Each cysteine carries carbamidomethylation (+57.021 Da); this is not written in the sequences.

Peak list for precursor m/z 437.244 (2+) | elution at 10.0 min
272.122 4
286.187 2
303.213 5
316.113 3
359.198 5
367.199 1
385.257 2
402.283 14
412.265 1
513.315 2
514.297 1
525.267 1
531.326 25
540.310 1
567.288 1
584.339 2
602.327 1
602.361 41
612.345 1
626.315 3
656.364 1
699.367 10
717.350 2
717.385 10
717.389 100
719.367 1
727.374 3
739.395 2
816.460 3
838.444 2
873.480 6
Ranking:
  GVDAEVKR	secure
Modified residues: none | Elemental formula: C36H64N12O13 | Calculated mass: 872.4716 Da | Backbone bonds with an ion: 7 of 7 | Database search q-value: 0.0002 | Taxon: Caulobacter vibrioides | Neutral mass: 872.473 Da | Order not shown by the fragments: none
Fragment ions:
717.389  y6
602.361  y5
531.326  y4
402.283  y3
699.367  b7
873.480  parent
303.213  y2
359.198  y6++
272.122  b3
316.113  internal DAE
816.460  y7
513.315  y4-H2O
385.257  y3-NH3
286.187  y2-NH3
514.297  y4-NH3

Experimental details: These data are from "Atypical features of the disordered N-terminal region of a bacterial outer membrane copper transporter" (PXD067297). The sample comes from Caulobacter vibrioides NA1000. The sample: strain: NA1000; medium: PYE. Protease: trypsin. The peptides were measured on timsTOF Pro.